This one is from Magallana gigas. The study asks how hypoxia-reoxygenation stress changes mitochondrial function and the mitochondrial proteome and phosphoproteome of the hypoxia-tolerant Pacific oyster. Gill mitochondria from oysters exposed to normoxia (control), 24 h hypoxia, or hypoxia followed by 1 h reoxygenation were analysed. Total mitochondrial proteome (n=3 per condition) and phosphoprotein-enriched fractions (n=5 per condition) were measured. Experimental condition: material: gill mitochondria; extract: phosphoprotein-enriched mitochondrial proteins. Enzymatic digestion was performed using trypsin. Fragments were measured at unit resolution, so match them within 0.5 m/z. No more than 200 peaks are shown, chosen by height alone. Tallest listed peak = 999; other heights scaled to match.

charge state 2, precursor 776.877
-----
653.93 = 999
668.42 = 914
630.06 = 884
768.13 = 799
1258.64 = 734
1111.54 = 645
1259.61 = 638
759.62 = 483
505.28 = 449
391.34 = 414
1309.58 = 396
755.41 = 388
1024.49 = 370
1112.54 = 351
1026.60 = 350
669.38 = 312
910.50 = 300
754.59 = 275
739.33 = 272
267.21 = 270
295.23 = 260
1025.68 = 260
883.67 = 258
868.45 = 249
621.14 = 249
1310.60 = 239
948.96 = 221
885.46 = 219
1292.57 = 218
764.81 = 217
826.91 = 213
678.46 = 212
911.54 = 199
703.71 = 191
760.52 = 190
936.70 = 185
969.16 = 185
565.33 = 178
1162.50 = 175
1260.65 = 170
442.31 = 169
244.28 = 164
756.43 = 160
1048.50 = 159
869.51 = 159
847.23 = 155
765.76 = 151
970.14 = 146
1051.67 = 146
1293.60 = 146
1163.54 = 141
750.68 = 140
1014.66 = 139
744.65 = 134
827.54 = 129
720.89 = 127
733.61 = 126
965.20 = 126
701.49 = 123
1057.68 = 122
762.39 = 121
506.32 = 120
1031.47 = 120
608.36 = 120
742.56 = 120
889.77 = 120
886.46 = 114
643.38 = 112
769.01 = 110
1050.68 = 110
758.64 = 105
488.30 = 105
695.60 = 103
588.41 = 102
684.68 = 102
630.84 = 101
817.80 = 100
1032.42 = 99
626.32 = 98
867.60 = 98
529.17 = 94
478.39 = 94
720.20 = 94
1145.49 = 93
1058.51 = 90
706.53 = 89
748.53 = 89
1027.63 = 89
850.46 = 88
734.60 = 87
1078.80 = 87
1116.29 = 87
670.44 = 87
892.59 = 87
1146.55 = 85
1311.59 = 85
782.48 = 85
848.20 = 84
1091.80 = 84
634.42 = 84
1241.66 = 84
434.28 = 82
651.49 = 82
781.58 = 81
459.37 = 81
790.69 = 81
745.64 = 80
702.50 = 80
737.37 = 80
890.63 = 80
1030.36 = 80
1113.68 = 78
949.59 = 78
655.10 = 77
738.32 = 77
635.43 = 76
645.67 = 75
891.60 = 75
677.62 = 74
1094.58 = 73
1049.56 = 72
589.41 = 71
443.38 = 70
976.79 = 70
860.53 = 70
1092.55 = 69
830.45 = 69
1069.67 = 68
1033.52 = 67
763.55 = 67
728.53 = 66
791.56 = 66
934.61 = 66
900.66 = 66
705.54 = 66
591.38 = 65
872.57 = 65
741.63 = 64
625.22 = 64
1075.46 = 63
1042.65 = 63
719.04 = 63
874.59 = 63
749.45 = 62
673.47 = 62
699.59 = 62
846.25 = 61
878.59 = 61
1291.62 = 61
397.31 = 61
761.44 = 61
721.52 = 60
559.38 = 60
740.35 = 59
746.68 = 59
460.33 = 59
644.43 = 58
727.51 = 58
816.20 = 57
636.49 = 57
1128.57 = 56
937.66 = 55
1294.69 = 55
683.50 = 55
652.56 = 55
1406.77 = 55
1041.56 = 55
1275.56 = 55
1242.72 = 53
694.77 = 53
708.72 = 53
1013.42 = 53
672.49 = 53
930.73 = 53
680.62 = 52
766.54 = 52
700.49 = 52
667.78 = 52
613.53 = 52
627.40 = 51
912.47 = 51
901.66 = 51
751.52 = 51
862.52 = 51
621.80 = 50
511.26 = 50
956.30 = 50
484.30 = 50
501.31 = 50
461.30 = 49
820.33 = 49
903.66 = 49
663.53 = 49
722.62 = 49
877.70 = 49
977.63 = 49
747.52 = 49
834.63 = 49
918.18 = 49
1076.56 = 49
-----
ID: FFFSNELYNFPK
Conf.: high, 99%
Lower-ranked matches: none
PTMs: none | Elemental formula: C78H101N15O19 | Monoisotopic mass: 1551.7398 Da | Intensity explained: 43% | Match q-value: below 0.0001 | Precursor neutral mass: 1551.739 Da | Residues whose order the peaks leave open: none
Identified fragments:
m/z 244.28: y2
m/z 267.21: a2
m/z 295.23: b2
m/z 391.34: y3
m/z 442.31: b3
m/z 443.38: b3 M+1
m/z 488.30: y4-NH3
m/z 501.31: a4
m/z 505.28: y4
m/z 506.32: y4 M+1
m/z 511.26: b4-H2O
m/z 529.17: b4
m/z 625.22: b5-H2O
m/z 626.32: b5-NH3
m/z 627.40: b5-NH3 M+1
m/z 630.06: y10^2
m/z 643.38: b5
m/z 644.43: b5 M+1
m/z 668.42: y5
m/z 669.38: y5 M+1
m/z 768.13: precursor-H2O^2
m/z 781.58: y6
m/z 868.45: b7-NH3
m/z 869.51: b7-NH3 M+1
m/z 885.46: b7
m/z 886.46: b7 M+1
m/z 910.50: y7
m/z 911.54: y7 M+1
m/z 1024.49: y8
m/z 1025.68: y8 M+1
m/z 1031.47: b8-NH3
m/z 1032.42: b8-NH3 M+1
m/z 1048.50: b8
m/z 1049.56: b8 M+1
m/z 1094.58: y9-NH3
m/z 1111.54: y9
m/z 1112.54: y9 M+1
m/z 1145.49: b9-NH3
m/z 1146.55: b9-NH3 M+1
m/z 1162.50: b9
m/z 1163.54: b9 M+1
m/z 1258.64: y10
m/z 1259.61: y10 M+1
m/z 1291.62: b10-H2O
m/z 1292.57: b10-NH3
m/z 1293.60: b10-NH3 M+1
m/z 1309.58: b10
m/z 1310.60: b10 M+1
m/z 1406.77: b11